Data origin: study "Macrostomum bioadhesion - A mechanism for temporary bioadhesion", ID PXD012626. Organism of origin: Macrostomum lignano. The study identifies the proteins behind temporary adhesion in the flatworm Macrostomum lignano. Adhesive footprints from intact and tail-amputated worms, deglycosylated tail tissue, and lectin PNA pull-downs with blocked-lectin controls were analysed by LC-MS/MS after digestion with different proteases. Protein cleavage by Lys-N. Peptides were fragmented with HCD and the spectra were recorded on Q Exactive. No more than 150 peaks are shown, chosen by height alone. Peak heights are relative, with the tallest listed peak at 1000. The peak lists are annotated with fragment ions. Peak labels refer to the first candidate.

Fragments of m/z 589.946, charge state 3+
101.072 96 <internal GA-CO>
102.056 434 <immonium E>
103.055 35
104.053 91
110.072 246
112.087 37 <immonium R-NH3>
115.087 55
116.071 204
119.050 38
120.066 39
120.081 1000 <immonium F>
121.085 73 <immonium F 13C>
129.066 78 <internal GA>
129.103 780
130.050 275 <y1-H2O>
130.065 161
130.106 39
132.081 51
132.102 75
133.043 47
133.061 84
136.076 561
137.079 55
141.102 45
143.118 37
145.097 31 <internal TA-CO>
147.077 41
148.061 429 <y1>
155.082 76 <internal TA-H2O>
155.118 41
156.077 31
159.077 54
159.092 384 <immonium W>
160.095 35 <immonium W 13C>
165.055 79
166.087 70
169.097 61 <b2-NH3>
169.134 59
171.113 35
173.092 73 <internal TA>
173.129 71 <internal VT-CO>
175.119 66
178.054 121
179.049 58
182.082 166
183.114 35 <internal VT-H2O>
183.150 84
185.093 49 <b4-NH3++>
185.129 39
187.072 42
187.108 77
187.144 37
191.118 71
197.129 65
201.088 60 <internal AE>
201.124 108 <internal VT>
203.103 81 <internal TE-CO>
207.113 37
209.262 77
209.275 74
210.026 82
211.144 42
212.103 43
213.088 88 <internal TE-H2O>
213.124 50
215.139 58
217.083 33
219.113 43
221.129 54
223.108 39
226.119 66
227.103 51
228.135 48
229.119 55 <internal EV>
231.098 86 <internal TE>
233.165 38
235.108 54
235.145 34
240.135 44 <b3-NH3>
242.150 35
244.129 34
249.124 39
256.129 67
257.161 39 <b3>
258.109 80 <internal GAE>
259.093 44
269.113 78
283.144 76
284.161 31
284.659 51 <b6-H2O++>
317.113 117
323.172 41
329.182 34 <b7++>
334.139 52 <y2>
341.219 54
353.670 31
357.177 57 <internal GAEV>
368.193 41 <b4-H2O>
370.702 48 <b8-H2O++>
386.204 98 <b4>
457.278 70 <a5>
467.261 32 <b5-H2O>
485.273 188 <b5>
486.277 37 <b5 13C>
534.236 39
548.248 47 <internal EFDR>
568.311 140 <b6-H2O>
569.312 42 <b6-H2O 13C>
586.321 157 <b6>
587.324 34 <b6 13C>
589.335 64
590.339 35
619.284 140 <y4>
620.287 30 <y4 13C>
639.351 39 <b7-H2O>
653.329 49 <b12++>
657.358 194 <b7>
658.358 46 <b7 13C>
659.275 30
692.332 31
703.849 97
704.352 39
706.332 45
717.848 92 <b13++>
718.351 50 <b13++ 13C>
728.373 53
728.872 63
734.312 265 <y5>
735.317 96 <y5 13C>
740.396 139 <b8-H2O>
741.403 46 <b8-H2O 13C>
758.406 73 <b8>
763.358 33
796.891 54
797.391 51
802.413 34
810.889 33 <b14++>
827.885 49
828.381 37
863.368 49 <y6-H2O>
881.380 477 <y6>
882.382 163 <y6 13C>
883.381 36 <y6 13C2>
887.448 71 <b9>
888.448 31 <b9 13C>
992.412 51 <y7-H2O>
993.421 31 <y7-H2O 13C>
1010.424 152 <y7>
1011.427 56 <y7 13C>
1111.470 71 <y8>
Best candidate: KGAEVTATEFDREWE [0.99]
Molecular formula: C77H114N20O28 | Calculated mass: 1766.8111 Da | Bond coverage: 12 of 14 | Residues the ladder does not order: K1-A3